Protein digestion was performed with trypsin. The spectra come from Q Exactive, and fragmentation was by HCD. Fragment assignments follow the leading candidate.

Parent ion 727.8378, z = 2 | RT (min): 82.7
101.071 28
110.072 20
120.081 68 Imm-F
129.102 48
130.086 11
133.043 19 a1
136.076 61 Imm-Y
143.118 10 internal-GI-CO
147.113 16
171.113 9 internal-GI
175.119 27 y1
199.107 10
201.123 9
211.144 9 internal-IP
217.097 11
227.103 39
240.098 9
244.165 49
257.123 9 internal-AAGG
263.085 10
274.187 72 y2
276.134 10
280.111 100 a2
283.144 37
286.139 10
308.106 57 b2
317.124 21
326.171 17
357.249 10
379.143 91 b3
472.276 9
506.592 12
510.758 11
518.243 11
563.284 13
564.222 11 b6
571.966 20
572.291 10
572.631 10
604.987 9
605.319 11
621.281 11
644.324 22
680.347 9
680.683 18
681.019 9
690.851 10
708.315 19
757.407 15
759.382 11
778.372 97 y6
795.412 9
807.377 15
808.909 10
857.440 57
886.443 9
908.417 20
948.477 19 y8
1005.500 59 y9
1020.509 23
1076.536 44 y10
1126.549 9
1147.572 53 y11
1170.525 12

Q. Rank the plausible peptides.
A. C[+57.0215]FAAGGIPYEDVR
Confidence: confident, 99%

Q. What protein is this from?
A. glutathione transferase (NEMVEDRAFT_v1g236609, A7RT47), residues 21 to 33.

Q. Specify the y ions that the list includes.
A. y1, y2, y6, y8, y9, y10 and y11.

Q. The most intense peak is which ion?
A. m/z 280.111 is assigned as a2, that is, the first 2 residues (CF), charge 1+, minus CO.

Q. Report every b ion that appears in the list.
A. b2, b3 and b6.